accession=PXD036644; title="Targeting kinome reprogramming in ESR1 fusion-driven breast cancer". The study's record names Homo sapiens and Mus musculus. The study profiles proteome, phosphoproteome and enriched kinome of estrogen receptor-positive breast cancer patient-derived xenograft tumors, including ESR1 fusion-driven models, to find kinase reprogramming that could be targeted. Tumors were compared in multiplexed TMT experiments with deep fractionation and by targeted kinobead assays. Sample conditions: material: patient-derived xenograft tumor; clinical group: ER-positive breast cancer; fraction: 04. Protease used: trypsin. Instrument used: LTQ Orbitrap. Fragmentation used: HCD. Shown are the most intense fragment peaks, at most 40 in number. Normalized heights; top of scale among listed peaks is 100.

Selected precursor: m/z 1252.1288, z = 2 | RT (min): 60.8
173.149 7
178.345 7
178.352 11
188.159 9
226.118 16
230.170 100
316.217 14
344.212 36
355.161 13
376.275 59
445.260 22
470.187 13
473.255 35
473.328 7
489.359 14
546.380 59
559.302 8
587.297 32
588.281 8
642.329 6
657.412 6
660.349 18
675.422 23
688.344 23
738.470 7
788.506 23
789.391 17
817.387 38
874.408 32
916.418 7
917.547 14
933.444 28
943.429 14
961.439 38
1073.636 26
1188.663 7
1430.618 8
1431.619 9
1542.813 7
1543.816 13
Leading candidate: (tmt)-NENTEGSPQEDGVELEGLK(tmt)
Conf.: very high, 99%
Other candidates: n/a
Theoretical neutral mass: 2502.2491 Da
Precursor error: -2.4 ppm
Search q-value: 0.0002
Protein: DNA topoisomerase 2-alpha (TOP2A, P11388)
Organism: Homo sapiens
Observed mass: 2502.243 Da
Annotation: 376.28: y1; 489.36: y2; 546.38: y3; 675.42: y4; 788.51: y5; 917.55: y6; 1073.64: y8; 1188.66: y9; 1542.81: y12; 344.21: b1; 473.26: b2; 587.30: b3; 688.34: b4; 817.39: b5; 874.41: b6; 961.44: b7; 1430.62: b11; 657.41: y4-H2O; 943.43: b7-H2O; 316.22: a1; 445.26: a2; 559.30: a3; 660.35: a4; 789.39: a5; 933.44: a7; 226.12: int PQ; 355.16: int PQE; 470.19: int PQED; 230.17: tag ion; 1431.62: b11 isotope